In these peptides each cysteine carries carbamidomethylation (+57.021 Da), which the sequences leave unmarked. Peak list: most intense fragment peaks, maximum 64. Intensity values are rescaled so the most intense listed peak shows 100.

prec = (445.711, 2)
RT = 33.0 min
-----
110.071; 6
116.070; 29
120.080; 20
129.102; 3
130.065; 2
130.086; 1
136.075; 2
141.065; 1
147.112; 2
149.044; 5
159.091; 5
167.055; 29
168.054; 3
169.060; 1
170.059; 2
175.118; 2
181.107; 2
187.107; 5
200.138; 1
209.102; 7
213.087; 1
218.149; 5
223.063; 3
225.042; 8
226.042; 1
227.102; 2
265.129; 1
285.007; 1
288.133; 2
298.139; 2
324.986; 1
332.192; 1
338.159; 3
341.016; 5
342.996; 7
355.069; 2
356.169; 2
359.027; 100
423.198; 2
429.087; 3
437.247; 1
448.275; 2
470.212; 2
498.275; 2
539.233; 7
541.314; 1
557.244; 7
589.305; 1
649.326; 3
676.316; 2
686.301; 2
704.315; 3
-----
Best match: HAFNSFAP - near certain, 99%
Mods: none | Chemical formula: C42H55N11O11 | Intensity explained: 31% | Bond coverage: 6 of 7 | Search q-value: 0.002 | Specificity: one end was not made by the enzyme
Peak assignments:
y1+	116.070
y2+	187.107
b2+	209.102
b3+	356.169
b4+	470.212
b5+	557.244
b6+	704.315
b3-H2O+	338.159
b5-H2O+	539.233
b6-H2O+	686.301
a2+	181.107
a6+	676.316
imm(H)	110.071
imm(F)	120.080

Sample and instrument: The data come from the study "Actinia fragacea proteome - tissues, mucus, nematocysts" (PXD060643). The analysed material came from Actinia fragacea. Sample conditions: extract: SDT buffer protein extract, trypsin digest. The protein sample was treated with trypsin for digestion. Fragmentation was carried out by HCD, with Q Exactive HF as the instrument.